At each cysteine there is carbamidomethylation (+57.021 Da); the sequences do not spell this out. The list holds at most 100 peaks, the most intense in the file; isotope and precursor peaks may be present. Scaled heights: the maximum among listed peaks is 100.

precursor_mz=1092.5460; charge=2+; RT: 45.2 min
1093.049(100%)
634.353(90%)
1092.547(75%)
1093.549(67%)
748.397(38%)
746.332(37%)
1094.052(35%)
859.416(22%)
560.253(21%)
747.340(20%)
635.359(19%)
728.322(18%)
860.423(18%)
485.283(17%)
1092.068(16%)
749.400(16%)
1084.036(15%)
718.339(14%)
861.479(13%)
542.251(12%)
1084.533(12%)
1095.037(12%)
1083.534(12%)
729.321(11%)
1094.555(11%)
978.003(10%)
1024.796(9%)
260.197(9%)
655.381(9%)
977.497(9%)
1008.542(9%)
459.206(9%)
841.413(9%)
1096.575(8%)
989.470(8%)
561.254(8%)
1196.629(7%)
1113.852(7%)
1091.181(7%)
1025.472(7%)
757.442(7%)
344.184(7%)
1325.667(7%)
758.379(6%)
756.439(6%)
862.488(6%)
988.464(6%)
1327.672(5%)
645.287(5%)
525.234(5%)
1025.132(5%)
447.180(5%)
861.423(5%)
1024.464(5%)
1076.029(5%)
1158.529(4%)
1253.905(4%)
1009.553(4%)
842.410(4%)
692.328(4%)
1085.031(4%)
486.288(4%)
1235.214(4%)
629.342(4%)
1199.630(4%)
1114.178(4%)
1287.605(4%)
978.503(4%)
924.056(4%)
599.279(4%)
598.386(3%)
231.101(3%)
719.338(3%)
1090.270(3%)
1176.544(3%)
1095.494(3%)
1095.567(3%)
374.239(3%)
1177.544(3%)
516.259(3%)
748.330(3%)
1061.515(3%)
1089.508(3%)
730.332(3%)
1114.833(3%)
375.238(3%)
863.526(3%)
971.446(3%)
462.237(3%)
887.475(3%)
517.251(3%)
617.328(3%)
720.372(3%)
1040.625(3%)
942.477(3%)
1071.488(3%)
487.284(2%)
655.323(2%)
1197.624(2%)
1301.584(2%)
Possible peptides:
  TELDTWIETSFLNPYNIK (confidence 99%)
Calculated mass: 2183.0787 Da
Backbone bonds with an ion: 14 of 17
Observed mass: 2183.077 Da
Order taken from the database: T1-E2, P14-Y15, I17-K18
Explained peaks:
260.197 → y2
374.239 → y3
634.353 → y5
748.397 → y6
861.479 → y7
1008.542 → y8
1196.629 → y10
1325.667 → y11
977.497 → y16²⁺
344.184 → b3
459.206 → b4
560.253 → b5
746.332 → b6
859.416 → b7
988.464 → b8
1089.508 → b9
1176.544 → b10
617.328 → y5-NH3
728.322 → b6-H2O
841.413 → b7-H2O
1071.488 → b9-H2O
1158.529 → b10-H2O
718.339 → a6
1061.515 → a9
1083.534 → parent-H2O²⁺
1092.547 → parent²⁺
561.254 → b5+i
635.359 → y5+i
719.338 → a6+i
729.321 → b6-H2O+i
747.340 → b6+i
749.400 → y6+i
842.410 → b7-H2O+i
860.423 → b7+i
861.423 → b7+2i
862.488 → y7+i
978.003 → y16²⁺+i
978.503 → y16²⁺+2i
1009.553 → y8+i
1084.036 → parent-H2O²⁺+i
1084.533 → parent-H2O²⁺+2i
1085.031 → parent-H2O²⁺+3i
1093.049 → parent²⁺+i
1093.549 → parent²⁺+2i
1094.052 → parent²⁺+3i
1177.544 → b10+i
1197.624 → y10+i

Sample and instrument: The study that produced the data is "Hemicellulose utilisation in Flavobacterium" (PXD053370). The sample under study is from Flavobacterium sp. F52. Conditions of this sample: strain: DSM2064 (UW101); material: whole cells; medium: minimal A medium with xyloglucan. Digestion enzyme: trypsin. Measurements were performed with Orbitrap Fusion as the instrument.